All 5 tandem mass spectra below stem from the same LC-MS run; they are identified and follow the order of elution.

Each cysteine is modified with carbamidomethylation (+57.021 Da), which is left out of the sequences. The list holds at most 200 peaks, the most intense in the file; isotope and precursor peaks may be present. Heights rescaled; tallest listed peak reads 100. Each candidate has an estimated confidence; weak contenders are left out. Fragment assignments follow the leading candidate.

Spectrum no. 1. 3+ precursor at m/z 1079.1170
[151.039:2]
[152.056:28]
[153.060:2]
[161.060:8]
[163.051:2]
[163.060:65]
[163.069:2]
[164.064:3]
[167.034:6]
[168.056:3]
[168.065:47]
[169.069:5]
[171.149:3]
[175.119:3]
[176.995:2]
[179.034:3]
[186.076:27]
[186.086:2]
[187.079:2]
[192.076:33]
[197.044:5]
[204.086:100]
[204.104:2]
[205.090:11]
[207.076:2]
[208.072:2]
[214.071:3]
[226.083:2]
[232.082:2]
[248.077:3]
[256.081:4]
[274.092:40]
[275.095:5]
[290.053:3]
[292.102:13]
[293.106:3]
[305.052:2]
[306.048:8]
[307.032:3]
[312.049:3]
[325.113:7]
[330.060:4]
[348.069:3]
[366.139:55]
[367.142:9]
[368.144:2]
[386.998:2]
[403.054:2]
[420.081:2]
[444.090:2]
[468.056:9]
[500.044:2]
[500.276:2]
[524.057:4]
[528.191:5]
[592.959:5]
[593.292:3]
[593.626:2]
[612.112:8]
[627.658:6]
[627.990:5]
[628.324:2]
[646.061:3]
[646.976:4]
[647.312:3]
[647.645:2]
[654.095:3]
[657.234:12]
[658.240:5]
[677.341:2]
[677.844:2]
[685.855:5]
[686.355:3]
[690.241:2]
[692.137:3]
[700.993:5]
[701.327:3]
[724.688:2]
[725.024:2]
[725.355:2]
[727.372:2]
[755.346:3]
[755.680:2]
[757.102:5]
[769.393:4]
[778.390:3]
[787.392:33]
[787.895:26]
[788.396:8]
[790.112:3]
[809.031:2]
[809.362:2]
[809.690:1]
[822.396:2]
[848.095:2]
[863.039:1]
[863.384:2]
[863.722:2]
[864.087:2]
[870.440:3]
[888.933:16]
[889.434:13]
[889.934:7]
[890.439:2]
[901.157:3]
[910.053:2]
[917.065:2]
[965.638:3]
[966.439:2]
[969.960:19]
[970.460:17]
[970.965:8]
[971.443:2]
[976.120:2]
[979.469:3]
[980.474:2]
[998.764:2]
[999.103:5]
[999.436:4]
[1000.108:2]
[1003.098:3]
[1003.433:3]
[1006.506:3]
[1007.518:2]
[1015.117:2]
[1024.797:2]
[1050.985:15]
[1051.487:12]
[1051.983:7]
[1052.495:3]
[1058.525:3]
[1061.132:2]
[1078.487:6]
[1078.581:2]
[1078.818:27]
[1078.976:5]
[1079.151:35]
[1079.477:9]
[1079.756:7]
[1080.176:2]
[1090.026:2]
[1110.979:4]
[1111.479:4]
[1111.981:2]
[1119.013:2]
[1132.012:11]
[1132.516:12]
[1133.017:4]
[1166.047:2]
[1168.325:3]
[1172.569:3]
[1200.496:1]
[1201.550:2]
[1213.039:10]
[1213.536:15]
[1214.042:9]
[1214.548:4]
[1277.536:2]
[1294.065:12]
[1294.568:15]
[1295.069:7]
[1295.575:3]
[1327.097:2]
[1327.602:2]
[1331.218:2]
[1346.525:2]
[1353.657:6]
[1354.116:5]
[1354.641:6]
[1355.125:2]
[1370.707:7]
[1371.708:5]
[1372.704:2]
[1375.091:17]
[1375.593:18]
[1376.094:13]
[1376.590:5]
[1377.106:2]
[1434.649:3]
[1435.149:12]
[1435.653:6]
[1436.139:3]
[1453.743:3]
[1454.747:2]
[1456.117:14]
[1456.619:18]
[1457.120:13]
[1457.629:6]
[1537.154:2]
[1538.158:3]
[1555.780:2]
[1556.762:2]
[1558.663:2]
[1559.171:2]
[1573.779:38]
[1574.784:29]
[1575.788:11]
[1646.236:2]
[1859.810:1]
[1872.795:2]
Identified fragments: y1 +R = 175.12; y7 = 769.39; y8 +T = 870.44; y10 +ST = 1058.53; y11 +N = 1172.57; a2 = 171.15; ox HexNAc-2H2O = 168.07; ox HexNAc-H2O = 186.08; ox HexNAc = 204.09; ox HexHexNAc = 366.14; ox Hex2HexNAc = 528.19; Y2+++ = 592.96; Y3+++ = 646.98; Y0++ = 685.86; Y4+++ = 700.99; Y1++ = 787.39; Y2++ = 888.93; Y3++ = 969.96; Y4++ = 1050.99; Y5++ = 1132.01; Y0 = 1370.71; Y1 = 1573.78; ox HexNAc-2H2O 13C = 169.07; ox HexNAc-H2O 13C = 187.08; ox HexNAc 13C = 205.09; ox HexHexNAc 13C = 367.14; ox HexHexNAc 13C2 = 368.14; Y2+++ 13C = 593.29; Y2+++ 13C2 = 593.63; Y3+++ 13C = 647.31; Y3+++ 13C2 = 647.65; Y0++ 13C = 686.36; Y4+++ 13C = 701.33; Y1++ 13C = 787.90; Y1++ 13C2 = 788.40; Y2++ 13C = 889.43; Y2++ 13C2 = 889.93; Y2++ 13C3 = 890.44; Y3++ 13C = 970.46; Y3++ 13C2 = 970.97; Y4++ 13C = 1051.49; Y4++ 13C2 = 1051.98; Y5++ 13C = 1132.52; Y5++ 13C2 = 1133.02; Y0 13C = 1371.71; Y0 13C2 = 1372.70; Y1 13C = 1574.78; Y1 13C2 = 1575.79
Sequences that fit: {"VVNSTTGTGEHLR carrying about 1865 Da of N-glycan of unsettled composition": "probable"}

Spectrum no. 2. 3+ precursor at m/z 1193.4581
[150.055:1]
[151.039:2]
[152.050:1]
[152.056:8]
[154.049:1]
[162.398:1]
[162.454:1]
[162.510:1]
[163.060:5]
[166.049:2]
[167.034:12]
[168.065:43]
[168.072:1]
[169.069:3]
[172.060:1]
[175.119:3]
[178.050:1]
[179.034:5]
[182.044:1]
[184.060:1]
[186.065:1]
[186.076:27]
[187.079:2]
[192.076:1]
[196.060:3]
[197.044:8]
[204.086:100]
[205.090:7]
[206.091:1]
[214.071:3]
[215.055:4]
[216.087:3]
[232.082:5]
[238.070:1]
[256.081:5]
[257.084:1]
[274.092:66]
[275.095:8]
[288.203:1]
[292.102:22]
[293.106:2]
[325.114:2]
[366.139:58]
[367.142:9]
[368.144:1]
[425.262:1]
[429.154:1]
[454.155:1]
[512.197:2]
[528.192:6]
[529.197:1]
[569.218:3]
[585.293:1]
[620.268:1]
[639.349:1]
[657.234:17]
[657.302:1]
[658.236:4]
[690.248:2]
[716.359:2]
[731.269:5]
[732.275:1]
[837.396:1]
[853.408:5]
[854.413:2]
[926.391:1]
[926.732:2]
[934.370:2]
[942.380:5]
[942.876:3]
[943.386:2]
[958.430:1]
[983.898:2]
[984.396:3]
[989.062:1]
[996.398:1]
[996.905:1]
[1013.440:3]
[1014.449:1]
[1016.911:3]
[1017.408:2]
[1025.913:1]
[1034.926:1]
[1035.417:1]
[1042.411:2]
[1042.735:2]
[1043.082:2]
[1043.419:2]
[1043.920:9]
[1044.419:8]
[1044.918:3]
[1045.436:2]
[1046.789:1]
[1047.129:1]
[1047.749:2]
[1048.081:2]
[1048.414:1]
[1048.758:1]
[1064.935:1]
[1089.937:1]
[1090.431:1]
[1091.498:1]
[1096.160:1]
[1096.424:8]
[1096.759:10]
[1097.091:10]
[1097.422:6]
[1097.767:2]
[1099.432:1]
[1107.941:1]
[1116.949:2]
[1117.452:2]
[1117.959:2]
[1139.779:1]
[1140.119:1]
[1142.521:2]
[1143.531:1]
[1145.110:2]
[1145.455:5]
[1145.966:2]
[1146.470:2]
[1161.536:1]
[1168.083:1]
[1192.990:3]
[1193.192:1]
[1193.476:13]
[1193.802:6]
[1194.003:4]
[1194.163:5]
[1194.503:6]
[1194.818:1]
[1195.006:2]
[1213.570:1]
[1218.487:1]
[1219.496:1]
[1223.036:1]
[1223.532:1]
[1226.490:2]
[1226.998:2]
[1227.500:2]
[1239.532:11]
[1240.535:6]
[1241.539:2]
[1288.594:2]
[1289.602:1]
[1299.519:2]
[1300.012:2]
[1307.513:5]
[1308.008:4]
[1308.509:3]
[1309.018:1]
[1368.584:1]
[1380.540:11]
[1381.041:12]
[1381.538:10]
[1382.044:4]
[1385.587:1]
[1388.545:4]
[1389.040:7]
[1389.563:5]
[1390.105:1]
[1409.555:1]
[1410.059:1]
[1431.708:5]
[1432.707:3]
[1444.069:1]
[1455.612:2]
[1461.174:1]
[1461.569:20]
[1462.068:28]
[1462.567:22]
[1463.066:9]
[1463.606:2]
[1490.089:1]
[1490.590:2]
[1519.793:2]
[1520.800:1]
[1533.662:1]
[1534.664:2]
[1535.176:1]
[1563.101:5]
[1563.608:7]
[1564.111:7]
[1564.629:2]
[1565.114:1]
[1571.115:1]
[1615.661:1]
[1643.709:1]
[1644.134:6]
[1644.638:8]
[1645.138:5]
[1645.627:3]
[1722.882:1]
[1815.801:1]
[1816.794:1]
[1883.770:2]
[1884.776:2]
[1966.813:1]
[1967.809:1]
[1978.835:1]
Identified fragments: y1 +R = 175.12; y2 +L = 288.20; y3 +H = 425.26; y7 = 853.41; y8 +C = 1013.44; y10 +PE = 1239.53; y11 +E = 1368.58; y12 +S = 1455.61; b4 = 429.15; ox HexNAc-2H2O = 168.07; ox HexNAc-H2O = 186.08; ox HexNAc = 204.09; ox NeuAc-H2O = 274.09; ox NeuAc = 292.10; ox HexHexNAc = 366.14; ox HexHexNAcFuc = 512.20; ox Hex2HexNAc = 528.19; ox HexHexNAcNeuAc = 657.23; Y0++ = 942.38; Y1++ = 1043.92; Y1+Fuc++ = 1116.95; Y2++ = 1145.46; Y2+Fuc++ = 1218.49; Y3++ = 1226.49; Y4++ = 1307.51; Y5++ = 1388.55; Y0 = 1883.77; ox HexNAc-2H2O 13C = 169.07; ox HexNAc-H2O 13C = 187.08; ox HexNAc 13C = 205.09; ox HexNAc 13C2 = 206.09; ox NeuAc-H2O 13C = 275.10; ox NeuAc 13C = 293.11; ox HexHexNAc 13C = 367.14; ox HexHexNAc 13C2 = 368.14; ox Hex2HexNAc 13C = 529.20; ox HexHexNAcNeuAc 13C = 658.24; y7 13C = 854.41; Y0++ 13C = 942.88; Y0++ 13C2 = 943.39; y8 13C = 1014.45; Y1++ 13C = 1044.42; Y1++ 13C2 = 1044.92; Y1+Fuc++ 13C = 1117.45; Y1+Fuc++ 13C2 = 1117.96; Y2++ 13C = 1145.97; Y2++ 13C2 = 1146.47; Y3++ 13C = 1227.00; Y3++ 13C2 = 1227.50; y10 13C = 1240.54; y10 13C2 = 1241.54; Y4++ 13C = 1308.01; Y4++ 13C2 = 1308.51; Y4++ 13C3 = 1309.02; Y5++ 13C = 1389.04; Y0 13C = 1884.78
Sequences that fit: {"GPN[Glycan:HexNAc3Hex4Fuc1NeuAc1]CSEPECPGNCHLR": "probable"}
Modifications: an N-glycan of composition HexNAc3Hex4Fuc1NeuAc1 on N3
Monoisotopic mass: 3577.3536 Da
Matched intensity: 53%
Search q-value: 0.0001
Order taken from the database: G1-C4, P7-E8, P10-C13

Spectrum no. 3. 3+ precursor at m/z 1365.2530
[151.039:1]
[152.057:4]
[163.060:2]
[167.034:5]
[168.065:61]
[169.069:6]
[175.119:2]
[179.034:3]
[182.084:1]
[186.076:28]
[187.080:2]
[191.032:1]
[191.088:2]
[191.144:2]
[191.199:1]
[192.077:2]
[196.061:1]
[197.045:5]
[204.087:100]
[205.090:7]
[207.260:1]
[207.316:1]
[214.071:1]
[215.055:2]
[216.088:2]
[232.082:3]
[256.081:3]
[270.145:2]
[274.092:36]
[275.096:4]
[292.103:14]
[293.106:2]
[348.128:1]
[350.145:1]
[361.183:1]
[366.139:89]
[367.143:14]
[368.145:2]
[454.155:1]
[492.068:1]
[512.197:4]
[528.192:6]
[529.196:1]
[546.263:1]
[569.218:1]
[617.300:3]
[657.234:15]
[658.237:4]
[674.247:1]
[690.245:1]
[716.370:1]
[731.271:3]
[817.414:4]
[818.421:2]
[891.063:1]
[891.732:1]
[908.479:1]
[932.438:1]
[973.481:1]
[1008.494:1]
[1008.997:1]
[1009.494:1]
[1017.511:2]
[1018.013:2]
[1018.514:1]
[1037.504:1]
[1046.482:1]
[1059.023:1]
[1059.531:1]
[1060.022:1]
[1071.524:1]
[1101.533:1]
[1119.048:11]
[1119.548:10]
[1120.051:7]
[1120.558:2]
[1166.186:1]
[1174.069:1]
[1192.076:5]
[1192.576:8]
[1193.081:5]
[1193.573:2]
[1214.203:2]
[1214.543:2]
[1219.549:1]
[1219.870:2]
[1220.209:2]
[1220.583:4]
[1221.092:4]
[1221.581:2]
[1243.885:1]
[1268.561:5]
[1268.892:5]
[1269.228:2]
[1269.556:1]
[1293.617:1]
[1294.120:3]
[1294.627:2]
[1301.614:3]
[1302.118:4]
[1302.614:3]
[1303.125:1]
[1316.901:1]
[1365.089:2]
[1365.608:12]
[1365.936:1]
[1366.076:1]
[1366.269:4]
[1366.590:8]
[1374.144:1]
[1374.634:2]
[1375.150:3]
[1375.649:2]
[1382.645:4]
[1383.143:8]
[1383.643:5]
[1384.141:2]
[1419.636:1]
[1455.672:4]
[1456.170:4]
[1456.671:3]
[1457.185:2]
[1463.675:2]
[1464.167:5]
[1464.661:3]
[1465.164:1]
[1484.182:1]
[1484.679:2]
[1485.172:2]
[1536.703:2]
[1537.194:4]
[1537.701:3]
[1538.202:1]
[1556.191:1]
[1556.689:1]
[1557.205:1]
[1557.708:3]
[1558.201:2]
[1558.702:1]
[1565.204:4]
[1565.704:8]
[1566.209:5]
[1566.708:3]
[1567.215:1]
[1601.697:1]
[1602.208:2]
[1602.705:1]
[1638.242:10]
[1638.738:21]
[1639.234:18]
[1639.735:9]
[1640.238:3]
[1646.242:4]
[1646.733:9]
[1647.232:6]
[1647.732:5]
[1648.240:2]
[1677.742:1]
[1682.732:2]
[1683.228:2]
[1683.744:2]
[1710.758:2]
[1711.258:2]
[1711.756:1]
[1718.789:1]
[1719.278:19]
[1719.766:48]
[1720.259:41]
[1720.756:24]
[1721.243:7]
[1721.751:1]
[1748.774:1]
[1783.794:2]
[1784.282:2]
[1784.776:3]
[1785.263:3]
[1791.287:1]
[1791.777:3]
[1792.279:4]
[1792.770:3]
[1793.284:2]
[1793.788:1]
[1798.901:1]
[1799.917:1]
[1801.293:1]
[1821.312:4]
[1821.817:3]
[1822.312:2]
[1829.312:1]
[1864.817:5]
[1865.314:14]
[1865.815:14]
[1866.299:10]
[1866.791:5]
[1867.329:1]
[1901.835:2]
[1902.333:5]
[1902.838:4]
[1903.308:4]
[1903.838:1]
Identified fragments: y1 +R = 175.12; y3 +GE = 361.18; y5 +GQ = 546.26; y6 +A = 617.30; y7 +V = 716.37; y8 +T = 817.41; y9 +D = 932.44; b3-H2O = 270.15; b12-NH3 = 1301.61; ox HexNAc-2H2O = 168.07; ox HexNAc-H2O = 186.08; ox HexNAc = 204.09; ox NeuAc-H2O = 274.09; ox NeuAc = 292.10; ox HexHexNAc = 366.14; ox HexHexNAcFuc = 512.20; ox Hex2HexNAc = 528.19; ox HexHexNAcNeuAc = 657.23; Y0++ = 1017.51; Y1++ = 1119.05; Y1+Fuc++ = 1192.08; Y2++ = 1220.58; Y2+Fuc++ = 1293.62; Y4++ = 1382.65; Y5++ = 1463.68; ox HexNAc-2H2O 13C = 169.07; ox HexNAc-H2O 13C = 187.08; ox HexNAc 13C = 205.09; ox NeuAc-H2O 13C = 275.10; ox NeuAc 13C = 293.11; ox HexHexNAc 13C = 367.14; ox HexHexNAc 13C2 = 368.15; ox Hex2HexNAc 13C = 529.20; ox HexHexNAcNeuAc 13C = 658.24; y8 13C = 818.42; Y0++ 13C = 1018.01; Y0++ 13C2 = 1018.51; Y1++ 13C = 1119.55; Y1++ 13C2 = 1120.05; Y1++ 13C3 = 1120.56; Y1+Fuc++ 13C = 1192.58; Y1+Fuc++ 13C2 = 1193.08; Y1+Fuc++ 13C3 = 1193.57; Y2++ 13C = 1221.09; Y2+Fuc++ 13C = 1294.12; Y2+Fuc++ 13C2 = 1294.63; b12-NH3 13C = 1302.61; Y4++ 13C = 1383.14; Y4++ 13C2 = 1383.64; Y4++ 13C3 = 1384.14; Y5++ 13C = 1464.17; Y5++ 13C2 = 1464.66; Y5++ 13C3 = 1465.16
Sequences that fit: {"ISSLQTTEKN[Glycan:HexNAc4Hex5Fuc1NeuAc1]DTVAGQGER": "probable"}
Modifications: an N-glycan of composition HexNAc4Hex5Fuc1NeuAc1 on N10
Monoisotopic mass: 4092.7375 Da
Matched intensity: 49%
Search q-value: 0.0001
Order taken from the database: I1-N10, G15-Q16, G17-E18

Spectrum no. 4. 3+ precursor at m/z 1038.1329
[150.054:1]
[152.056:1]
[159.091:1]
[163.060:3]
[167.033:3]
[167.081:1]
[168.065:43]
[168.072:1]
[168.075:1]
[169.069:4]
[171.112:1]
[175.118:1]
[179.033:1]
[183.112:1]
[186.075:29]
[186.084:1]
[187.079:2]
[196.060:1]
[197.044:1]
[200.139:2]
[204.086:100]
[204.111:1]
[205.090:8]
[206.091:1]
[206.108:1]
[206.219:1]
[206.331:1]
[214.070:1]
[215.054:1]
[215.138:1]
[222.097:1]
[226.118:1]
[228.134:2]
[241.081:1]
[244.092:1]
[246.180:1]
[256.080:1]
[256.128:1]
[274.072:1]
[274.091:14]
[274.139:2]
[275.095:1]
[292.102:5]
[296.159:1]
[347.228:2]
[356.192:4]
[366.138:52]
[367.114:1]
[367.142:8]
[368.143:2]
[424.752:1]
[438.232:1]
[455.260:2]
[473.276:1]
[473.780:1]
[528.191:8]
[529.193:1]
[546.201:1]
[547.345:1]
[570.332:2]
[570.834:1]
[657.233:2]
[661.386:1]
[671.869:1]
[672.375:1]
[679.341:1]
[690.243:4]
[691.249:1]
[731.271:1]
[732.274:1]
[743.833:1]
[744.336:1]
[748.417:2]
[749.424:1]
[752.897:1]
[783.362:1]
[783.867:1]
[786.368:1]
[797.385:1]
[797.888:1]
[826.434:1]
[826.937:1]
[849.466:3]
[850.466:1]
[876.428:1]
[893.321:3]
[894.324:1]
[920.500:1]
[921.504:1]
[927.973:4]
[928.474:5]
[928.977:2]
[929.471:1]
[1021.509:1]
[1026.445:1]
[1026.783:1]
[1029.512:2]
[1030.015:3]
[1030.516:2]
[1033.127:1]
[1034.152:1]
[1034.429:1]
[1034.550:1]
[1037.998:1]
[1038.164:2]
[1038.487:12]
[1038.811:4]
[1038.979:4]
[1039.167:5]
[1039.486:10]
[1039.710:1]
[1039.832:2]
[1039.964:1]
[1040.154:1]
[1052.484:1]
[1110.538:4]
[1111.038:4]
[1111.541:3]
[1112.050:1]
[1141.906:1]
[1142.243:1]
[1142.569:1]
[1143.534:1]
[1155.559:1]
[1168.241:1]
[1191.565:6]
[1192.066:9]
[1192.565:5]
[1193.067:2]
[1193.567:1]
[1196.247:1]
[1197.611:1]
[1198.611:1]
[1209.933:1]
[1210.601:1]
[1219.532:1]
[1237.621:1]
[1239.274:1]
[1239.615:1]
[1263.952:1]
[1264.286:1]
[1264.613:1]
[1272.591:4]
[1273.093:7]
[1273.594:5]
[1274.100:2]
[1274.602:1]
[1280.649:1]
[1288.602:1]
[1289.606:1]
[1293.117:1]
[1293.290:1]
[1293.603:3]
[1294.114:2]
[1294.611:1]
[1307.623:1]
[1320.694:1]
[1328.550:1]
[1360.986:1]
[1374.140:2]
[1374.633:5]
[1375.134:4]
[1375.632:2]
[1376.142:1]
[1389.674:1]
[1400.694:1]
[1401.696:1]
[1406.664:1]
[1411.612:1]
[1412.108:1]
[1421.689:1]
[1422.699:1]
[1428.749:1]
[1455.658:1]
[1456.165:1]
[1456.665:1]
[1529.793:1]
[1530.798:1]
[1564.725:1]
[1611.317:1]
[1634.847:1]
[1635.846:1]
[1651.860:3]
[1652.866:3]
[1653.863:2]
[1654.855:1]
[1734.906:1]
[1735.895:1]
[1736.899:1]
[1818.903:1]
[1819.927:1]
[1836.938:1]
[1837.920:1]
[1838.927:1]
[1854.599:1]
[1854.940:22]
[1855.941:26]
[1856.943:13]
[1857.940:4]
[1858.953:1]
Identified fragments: y3 +TVK = 347.23; y7 = 748.42; y8 +T = 849.47; y9 +A = 920.50; y11 +YN = 1197.61; b2 +NL = 228.13; b3 +Q = 356.19; b4 +V = 455.26; a2 = 200.14; ox HexNAc-2H2O = 168.07; ox HexNAc-H2O = 186.08; ox HexNAc = 204.09; ox HexHexNAc = 366.14; ox Hex2HexNAc = 528.19; Y1++ = 927.97; Y2++ = 1029.51; Y3++ = 1110.54; Y4++ = 1191.57; Y5++ = 1272.59; Y0 = 1651.86; Y1 = 1854.94; int(LT) = 215.14; ox HexNAc-2H2O 13C = 169.07; ox HexNAc-H2O 13C = 187.08; ox HexNAc 13C = 205.09; ox HexNAc 13C2 = 206.09; ox HexHexNAc 13C = 367.14; ox HexHexNAc 13C2 = 368.14; ox Hex2HexNAc 13C = 529.19; y7 13C = 749.42; y8 13C = 850.47; y9 13C = 921.50; Y1++ 13C = 928.47; Y1++ 13C2 = 928.98; Y1++ 13C3 = 929.47; Y2++ 13C = 1030.02; Y2++ 13C2 = 1030.52; Y3++ 13C = 1111.04; Y3++ 13C2 = 1111.54; Y3++ 13C3 = 1112.05; Y4++ 13C = 1192.07; Y4++ 13C2 = 1192.57; Y4++ 13C3 = 1193.07; y11 13C = 1198.61; Y5++ 13C = 1273.09; Y5++ 13C2 = 1273.59; Y5++ 13C3 = 1274.10; Y0 13C = 1652.87; Y0 13C2 = 1653.86; Y0 13C3 = 1654.86; Y1 13C = 1855.94; Y1 13C2 = 1856.94; Y1 13C3 = 1857.94
Sequences that fit: {"NLQVYNATSNSLTVK carrying about 1461 Da of N-glycan of unsettled composition": "probable"}

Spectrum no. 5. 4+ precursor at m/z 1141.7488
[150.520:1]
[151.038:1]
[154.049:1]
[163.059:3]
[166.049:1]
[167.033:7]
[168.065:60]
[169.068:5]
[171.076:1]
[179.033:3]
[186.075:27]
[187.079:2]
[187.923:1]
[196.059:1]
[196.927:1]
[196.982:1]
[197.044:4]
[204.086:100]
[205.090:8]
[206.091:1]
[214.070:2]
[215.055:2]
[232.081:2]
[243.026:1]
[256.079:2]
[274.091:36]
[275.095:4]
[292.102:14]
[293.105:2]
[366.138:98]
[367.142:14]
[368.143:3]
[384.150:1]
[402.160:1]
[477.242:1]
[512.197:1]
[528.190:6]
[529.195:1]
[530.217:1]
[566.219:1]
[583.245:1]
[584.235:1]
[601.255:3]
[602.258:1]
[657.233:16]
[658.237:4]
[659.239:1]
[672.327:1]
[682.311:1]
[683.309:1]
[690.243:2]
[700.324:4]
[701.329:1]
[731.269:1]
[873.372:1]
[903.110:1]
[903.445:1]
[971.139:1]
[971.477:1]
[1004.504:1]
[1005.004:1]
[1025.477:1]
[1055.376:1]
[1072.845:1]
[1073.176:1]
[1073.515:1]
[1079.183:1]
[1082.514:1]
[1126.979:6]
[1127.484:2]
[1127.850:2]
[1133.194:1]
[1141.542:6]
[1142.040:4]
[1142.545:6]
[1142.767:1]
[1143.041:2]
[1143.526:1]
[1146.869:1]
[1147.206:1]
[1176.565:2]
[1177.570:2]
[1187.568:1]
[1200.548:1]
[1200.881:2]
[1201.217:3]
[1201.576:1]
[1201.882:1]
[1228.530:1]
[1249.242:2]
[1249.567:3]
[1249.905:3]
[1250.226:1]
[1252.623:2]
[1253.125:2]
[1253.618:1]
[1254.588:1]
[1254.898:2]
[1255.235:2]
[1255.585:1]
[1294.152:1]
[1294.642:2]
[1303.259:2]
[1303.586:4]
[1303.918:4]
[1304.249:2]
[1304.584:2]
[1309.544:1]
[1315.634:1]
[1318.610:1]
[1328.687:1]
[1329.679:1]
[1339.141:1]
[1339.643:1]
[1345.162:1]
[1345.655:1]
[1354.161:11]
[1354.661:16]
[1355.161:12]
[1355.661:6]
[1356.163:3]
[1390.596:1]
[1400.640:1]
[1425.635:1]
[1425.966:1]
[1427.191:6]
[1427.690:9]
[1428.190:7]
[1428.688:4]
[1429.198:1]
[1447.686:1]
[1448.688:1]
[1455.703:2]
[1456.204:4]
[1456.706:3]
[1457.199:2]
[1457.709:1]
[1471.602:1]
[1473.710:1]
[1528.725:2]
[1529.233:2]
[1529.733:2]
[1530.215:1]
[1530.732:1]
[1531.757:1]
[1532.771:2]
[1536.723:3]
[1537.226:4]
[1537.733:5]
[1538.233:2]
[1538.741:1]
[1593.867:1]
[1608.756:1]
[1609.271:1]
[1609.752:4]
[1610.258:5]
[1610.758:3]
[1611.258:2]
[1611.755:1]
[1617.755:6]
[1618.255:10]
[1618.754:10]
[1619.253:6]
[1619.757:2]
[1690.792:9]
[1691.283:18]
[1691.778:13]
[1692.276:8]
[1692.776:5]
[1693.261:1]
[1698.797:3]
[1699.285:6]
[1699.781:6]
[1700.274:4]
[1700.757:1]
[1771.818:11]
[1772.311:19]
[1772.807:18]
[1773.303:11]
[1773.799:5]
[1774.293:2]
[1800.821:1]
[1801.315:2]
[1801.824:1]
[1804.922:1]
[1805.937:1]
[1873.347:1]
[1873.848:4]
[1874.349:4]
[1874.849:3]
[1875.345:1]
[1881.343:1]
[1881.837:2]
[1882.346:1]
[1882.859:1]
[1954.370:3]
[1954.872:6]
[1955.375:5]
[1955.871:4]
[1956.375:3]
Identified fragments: y12 = 1328.69; y16 = 1804.92; b5 = 530.22; b6 +A = 601.26; b7 +V = 700.32; b11 = 1176.57; b14 +PSS = 1447.69; b4-H2O = 384.15; b6-H2O = 583.25; b7-H2O = 682.31; a7 = 672.33; ox HexNAc-2H2O = 168.07; ox HexNAc-H2O = 186.08; ox HexNAc = 204.09; ox NeuAc-H2O = 274.09; ox NeuAc = 292.10; ox HexHexNAc = 366.14; ox HexHexNAcFuc = 512.20; ox Hex2HexNAc = 528.19; ox HexHexNAcNeuAc = 657.23; Y0++ = 1252.62; Y1++ = 1354.16; Y1+Fuc++ = 1427.19; Y2++ = 1455.70; Y2+Fuc++ = 1528.73; Y3++ = 1536.72; Y4++ = 1617.76; Y5++ = 1698.80; int(PLEH) = 477.24; ox HexNAc-2H2O 13C = 169.07; ox HexNAc-H2O 13C = 187.08; ox HexNAc 13C = 205.09; ox HexNAc 13C2 = 206.09; ox NeuAc-H2O 13C = 275.10; ox NeuAc 13C = 293.11; ox HexHexNAc 13C = 367.14; ox HexHexNAc 13C2 = 368.14; ox Hex2HexNAc 13C = 529.20; b6 13C = 602.26; ox HexHexNAcNeuAc 13C = 658.24; ox HexHexNAcNeuAc 13C2 = 659.24; b7-H2O 13C = 683.31; b7 13C = 701.33; b11 13C = 1177.57; Y0++ 13C = 1253.13; Y0++ 13C2 = 1253.62; y12 13C = 1329.68; Y1++ 13C = 1354.66; Y1++ 13C2 = 1355.16; Y1++ 13C3 = 1355.66; Y1+Fuc++ 13C = 1427.69; Y1+Fuc++ 13C2 = 1428.19; Y1+Fuc++ 13C3 = 1428.69; b14 13C = 1448.69; Y2++ 13C = 1456.20; Y2++ 13C2 = 1456.71; Y2++ 13C3 = 1457.20; Y2+Fuc++ 13C = 1529.23; Y2+Fuc++ 13C2 = 1529.73; Y3++ 13C = 1537.23; Y3++ 13C2 = 1537.73; Y3++ 13C3 = 1538.23; Y4++ 13C = 1618.26; Y4++ 13C2 = 1618.75; Y4++ 13C3 = 1619.25; Y5++ 13C = 1699.29; Y5++ 13C2 = 1699.78; Y5++ 13C3 = 1700.27; y16 13C = 1805.94
Sequences that fit: {"DGTQQAVPLEHPSSPWGLN[Glycan:HexNAc4Hex5Fuc1NeuAc1]LTEK": "probable"}
Modifications: an N-glycan of composition HexNAc4Hex5Fuc1NeuAc1 on N19
Monoisotopic mass: 4562.9693 Da
Matched intensity: 64%
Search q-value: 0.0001
Order taken from the database: D1-Q5, P8-H11, P12-S14, P15-K23

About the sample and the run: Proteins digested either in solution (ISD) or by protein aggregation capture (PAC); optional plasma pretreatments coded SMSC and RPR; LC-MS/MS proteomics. The digestion used trypsin. Frag. method: HCD.